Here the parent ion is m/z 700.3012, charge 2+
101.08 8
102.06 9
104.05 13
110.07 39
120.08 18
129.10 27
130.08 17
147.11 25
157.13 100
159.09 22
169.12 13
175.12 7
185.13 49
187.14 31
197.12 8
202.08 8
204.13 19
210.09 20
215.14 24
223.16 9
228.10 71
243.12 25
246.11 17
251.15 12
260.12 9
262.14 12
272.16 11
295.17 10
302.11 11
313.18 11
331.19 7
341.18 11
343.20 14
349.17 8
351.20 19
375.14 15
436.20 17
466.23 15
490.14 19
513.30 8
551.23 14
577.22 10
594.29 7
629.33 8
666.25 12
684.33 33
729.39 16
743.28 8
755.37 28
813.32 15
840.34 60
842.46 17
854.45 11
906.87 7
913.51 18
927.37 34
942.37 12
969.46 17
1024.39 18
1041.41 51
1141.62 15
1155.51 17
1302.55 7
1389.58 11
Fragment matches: y1 at 147.11, y2 at 204.13, y3 at 351.20, y4 at 466.23, y5 at 594.29, y6 at 743.28, y7 at 840.34, y8 at 927.37, y9 at 1041.41, b3 at 246.11, y9-NH3 at 1024.39, b4-H2O at 341.18, int. PC(mmts)QD at 490.14, imm. F at 120.08
Plausible peptides: {"GSTINSPC(mmts)QDFGK": "99%"}
Formula: C57H90N16O21S2 | Backbone bonds with an ion: 10 of 12 | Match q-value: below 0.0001 | Neutral mass: 1398.588 Da

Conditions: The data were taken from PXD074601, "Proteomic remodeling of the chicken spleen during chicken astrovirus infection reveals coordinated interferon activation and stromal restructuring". Origin (species): Gallus gallus. The sample: strain: specific-pathogen-free White Leghorn; material: spleen; time: 4 days post-infection. The protease used was trypsin. What were the spectra measured on? Q Exactive.